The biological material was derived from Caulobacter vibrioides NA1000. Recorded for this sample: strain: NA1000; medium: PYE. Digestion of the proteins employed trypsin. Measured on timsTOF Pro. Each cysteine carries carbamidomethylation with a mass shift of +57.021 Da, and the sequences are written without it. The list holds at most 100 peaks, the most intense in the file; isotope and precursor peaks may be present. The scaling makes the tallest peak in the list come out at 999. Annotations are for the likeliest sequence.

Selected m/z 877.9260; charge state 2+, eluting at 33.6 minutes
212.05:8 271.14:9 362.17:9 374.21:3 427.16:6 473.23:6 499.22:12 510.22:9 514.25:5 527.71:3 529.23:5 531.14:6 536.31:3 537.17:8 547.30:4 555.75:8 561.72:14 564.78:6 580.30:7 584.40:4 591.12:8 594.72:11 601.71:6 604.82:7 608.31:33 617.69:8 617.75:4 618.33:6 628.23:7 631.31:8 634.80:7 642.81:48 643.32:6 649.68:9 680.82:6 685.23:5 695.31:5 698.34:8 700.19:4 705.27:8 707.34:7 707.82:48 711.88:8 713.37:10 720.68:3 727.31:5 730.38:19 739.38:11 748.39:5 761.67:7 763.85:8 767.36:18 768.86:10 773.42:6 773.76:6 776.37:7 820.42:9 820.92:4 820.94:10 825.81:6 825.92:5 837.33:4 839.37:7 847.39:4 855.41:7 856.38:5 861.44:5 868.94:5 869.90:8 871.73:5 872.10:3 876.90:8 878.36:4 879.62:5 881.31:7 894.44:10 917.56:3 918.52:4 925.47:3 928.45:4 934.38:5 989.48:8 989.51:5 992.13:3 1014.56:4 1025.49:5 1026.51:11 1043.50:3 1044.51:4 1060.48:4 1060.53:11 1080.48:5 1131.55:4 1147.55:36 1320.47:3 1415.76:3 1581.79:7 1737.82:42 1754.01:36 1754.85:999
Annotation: 374.21 y4, 631.31 y6 +EQ, 730.38 y7 +V, 861.44 y8 +M, 989.48 y9 +Q, 1060.53 y10 +A, 1147.55 y11 +S, 642.81 y12(2+) +H, 707.34 y13(2+) +E, 820.42 y15(2+) +II, 608.31 b5, 894.44 b8 +SAQ, 713.37 y7-NH3, 1043.50 y10-NH3, 698.34 y13-H2O(2+), 580.30 a5, 1754.85 precursor, 820.92 y15(2+) M+1, 1044.51 y10-NH3 M+1
Best match: DIIEHSAQMVEQAGAR (fairly confident, 90%)
Modified residues: none
Elemental formula: C72H119N23O26S
Calculated monoisotopic mass: 1753.8417 Da
Precursor mass error: -2.4 ppm
Intensity explained: 67%
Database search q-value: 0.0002
Source protein: Polar localization protein TipN (tipN, A0A0H3C899)
Location: 556-571
Order not fixed by the main ion series: E11-Q12, A13-R16